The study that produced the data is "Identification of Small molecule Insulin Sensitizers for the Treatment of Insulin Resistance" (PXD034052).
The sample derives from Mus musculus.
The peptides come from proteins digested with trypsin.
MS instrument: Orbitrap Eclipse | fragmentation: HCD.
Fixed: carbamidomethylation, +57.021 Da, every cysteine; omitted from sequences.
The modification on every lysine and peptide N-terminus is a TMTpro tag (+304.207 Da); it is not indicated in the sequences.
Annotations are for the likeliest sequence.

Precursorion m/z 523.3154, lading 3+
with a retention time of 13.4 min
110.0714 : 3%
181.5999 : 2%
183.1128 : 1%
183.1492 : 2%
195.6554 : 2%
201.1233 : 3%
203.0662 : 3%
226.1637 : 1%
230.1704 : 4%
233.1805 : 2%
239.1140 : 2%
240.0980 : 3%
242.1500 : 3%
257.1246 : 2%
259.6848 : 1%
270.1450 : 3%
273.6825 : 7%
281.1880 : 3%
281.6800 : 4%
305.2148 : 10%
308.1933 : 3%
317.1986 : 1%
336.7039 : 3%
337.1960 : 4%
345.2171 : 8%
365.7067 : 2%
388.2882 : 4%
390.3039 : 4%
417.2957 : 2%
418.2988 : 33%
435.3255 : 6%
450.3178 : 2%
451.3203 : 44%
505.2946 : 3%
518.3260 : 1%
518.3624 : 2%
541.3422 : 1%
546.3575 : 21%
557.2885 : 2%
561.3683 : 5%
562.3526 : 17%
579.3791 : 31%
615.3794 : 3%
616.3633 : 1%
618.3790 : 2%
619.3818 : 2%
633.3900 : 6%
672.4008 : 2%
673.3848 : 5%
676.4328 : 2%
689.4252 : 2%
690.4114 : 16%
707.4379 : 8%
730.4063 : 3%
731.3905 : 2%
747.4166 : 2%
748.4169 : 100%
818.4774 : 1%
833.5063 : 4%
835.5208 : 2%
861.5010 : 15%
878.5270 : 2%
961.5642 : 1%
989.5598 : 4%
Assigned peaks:
748.42: b4
451.32: y1
418.30: b1
579.38: y2
546.36: b2
562.35: y2-NH3
690.41: y3-NH3
861.50: b5
305.21: cleaved tag
707.44: y3
633.39: b3
561.37: y2-H2O
989.56: b6
833.51: a5
390.30: a1
281.68: y2-NH3++
730.41: b4-H2O
242.15: internal LQ
615.38: b3-H2O
203.07: internal SD
731.39: b4-NH3
689.43: y3-H2O
518.36: a2
257.12: internal QQ
961.56: a6
226.16: y1++
616.36: b3-NH3
Sequences that fit: {"LQSDLQQK": "almost certain"}
Modifications: only the fixed ones
Formula: C56[13C]14H120N14[15N]4O21
Bonds covered: 7 of 7
Measured neutral mass: 1566.924 Da